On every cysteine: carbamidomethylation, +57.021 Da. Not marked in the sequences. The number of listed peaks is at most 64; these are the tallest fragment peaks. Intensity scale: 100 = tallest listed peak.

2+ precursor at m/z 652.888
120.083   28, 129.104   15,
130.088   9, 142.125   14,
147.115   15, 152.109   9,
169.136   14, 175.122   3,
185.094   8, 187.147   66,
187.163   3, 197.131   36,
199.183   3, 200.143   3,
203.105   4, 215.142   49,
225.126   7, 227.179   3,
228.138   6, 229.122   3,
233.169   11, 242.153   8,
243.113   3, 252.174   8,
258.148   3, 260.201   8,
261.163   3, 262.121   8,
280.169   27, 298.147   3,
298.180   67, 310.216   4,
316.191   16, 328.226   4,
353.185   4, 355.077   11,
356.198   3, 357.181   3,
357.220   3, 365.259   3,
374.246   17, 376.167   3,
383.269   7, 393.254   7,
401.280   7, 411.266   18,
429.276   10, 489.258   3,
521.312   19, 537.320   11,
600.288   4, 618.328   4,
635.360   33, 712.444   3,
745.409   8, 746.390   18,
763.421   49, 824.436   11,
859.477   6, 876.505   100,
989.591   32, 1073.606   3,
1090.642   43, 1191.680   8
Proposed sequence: LTTILQNFNLK
P(correct): 99%
PTMs: none; Chemical formula: C60H101N15O17; Calculated mass: 1303.7500 Da; Backbone bonds with an ion: 10 of 10; Residues whose order the peaks leave open: none
What each peak is:
120.083   28 = imm(F), 129.104   15 = y(1)-H2O,
130.088   9 = y(1)-NH3, 142.125   14 = ?,
147.115   15 = y(1), 152.109   9 = ?,
169.136   14 = ?, 175.122   3 = ?,
185.094   8 = int. TT-H2O, 187.147   66 = a(2),
187.163   3 = ?, 197.131   36 = b(2)-H2O,
199.183   3 = int. IL-CO, 200.143   3 = int. NL-CO,
203.105   4 = int. TT, 215.142   49 = b(2),
225.126   7 = ?, 227.179   3 = int. IL,
228.138   6 = int. NL, 229.122   3 = ?,
233.169   11 = ?, 242.153   8 = int. LQ,
243.113   3 = int. QN, 252.174   8 = ?,
258.148   3 = ?, 260.201   8 = y(2),
261.163   3 = ?, 262.121   8 = int. NF,
280.169   27 = ?, 298.147   3 = ?,
298.180   67 = b(3)-H2O, 310.216   4 = int. TIL-H2O,
316.191   16 = b(3), 328.226   4 = int. TIL,
353.185   4 = ?, 355.077   11 = ?,
356.198   3 = int. LQN, 357.181   3 = ?,
357.220   3 = y(3)-NH3, 365.259   3 = ?,
374.246   17 = y(3), 376.167   3 = int. NFN,
383.269   7 = ?, 393.254   7 = ?,
401.280   7 = a(4), 411.266   18 = b(4)-H2O,
429.276   10 = b(4), 489.258   3 = ?,
521.312   19 = y(4), 537.320   11 = ?,
600.288   4 = ?, 618.328   4 = y(5)-NH3,
635.360   33 = y(5), 712.444   3 = ?,
745.409   8 = ?, 746.390   18 = y(6)-NH3,
763.421   49 = y(6), 824.436   11 = ?,
859.477   6 = y(7)-NH3, 876.505   100 = y(7),
989.591   32 = y(8), 1073.606   3 = y(9)-NH3,
1090.642   43 = y(9), 1191.680   8 = y(10)

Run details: Biological source: Homo sapiens. Peptide fragmentation: HCD.